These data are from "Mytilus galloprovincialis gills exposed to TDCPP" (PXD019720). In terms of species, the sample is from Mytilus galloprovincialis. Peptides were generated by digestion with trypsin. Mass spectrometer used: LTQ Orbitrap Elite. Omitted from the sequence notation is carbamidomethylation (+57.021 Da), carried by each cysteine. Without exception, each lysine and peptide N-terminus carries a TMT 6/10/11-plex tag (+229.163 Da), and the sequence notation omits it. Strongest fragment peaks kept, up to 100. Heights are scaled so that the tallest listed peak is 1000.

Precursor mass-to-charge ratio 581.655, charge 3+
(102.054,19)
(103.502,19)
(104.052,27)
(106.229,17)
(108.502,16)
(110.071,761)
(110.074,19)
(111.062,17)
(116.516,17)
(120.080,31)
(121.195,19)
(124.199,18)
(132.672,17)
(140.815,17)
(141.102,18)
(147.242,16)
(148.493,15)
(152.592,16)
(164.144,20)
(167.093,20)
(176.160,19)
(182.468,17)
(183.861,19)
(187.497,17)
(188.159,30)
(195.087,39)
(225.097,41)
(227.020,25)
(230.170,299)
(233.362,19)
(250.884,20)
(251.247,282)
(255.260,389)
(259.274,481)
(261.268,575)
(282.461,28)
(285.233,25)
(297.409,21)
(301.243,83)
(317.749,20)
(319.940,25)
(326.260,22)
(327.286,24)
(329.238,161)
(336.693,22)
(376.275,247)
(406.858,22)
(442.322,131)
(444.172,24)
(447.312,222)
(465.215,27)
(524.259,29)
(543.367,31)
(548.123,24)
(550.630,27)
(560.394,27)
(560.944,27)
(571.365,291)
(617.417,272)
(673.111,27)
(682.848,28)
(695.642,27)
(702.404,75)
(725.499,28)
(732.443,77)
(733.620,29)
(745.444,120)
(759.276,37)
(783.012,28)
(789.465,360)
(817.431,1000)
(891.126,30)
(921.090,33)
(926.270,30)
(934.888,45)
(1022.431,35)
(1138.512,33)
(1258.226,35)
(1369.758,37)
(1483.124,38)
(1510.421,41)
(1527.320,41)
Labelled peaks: y1 +K (376.275) | y2 +A (447.312) | y3 +L (560.394) | y4 +G (617.417) | y5 +D (732.443) | y6 +G (789.465) | b1 +V (329.238) | b2 +L (442.322) | b3 +E (571.365) | b4 +M (702.404) | b5 +D (817.431) | a1 (301.243) | a3 (543.367) | int. HG-CO (167.093) | int. HG (195.087) | Imm-E (102.054) | Imm-M (104.052) | Imm-H (110.071) | cleaved tag (230.170)
Candidate peptides:
#1 VLEMDHGDGLAK (99%)
Modifications: only the fixed ones
Calculated mass: 1741.9439 Da
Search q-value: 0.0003
Source protein: Aspartate beta-hydroxylase (MGAL_10B069018, A0A8B6BDF7)
Location: 788-799
Species: Mytilus galloprovincialis